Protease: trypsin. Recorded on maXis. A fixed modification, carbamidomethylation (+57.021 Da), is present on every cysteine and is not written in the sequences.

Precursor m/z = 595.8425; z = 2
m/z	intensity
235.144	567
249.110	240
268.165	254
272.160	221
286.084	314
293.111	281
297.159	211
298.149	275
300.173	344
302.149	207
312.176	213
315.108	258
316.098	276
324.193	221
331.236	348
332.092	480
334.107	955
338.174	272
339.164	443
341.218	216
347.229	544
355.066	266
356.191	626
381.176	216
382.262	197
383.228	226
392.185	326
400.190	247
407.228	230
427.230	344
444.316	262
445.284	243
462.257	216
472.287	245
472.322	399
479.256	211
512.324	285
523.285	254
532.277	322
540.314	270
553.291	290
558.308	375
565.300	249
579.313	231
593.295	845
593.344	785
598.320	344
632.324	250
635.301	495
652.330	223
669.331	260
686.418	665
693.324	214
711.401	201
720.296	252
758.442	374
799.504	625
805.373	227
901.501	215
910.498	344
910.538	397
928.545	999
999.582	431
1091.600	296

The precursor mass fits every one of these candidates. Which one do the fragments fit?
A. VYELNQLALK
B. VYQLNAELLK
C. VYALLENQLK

A
For the b and y ions, the match counts are 7 for A, 2 for B and 2 for C.

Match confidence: high, 99%
Peak annotations: y(8) = 928.55, y(6) = 686.42, int. LNQ = 356.19, y(7) = 799.50, a(2) = 235.14, y(8)-H2O = 910.54, y(3) = 331.24, int. NQLA = 427.23, b(3) = 392.19, y(9) = 1091.60, y(4) = 444.32